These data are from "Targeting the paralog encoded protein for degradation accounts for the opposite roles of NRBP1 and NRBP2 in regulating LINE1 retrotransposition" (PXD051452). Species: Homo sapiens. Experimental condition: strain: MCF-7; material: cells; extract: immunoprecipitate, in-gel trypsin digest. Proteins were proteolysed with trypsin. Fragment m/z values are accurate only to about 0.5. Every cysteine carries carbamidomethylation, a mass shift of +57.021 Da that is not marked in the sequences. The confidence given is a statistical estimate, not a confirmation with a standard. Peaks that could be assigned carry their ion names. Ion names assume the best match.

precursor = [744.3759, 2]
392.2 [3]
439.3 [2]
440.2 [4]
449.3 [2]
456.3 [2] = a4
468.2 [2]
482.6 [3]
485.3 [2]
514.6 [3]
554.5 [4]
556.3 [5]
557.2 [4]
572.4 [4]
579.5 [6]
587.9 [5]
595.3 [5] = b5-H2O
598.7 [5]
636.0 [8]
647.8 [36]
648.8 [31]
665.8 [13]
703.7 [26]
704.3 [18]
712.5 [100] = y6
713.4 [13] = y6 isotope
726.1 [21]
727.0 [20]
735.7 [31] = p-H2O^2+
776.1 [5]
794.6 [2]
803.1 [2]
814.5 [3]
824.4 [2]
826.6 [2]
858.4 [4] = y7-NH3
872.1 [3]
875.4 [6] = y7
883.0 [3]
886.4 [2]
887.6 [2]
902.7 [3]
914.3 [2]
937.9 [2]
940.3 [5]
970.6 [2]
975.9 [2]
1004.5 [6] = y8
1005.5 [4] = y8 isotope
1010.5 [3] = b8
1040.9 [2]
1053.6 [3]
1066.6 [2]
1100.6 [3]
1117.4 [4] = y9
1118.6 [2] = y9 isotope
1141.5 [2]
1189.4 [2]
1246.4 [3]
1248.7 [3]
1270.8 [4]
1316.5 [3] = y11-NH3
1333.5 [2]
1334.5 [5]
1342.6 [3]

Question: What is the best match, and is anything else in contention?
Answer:
  [+26.0157]-KSEIEYYAM[+15.9949]LAK, high

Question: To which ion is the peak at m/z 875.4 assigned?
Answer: The peak at m/z 875.4 comes from y7, that is, the last 7 residues (YYAMLAK), charge 1+.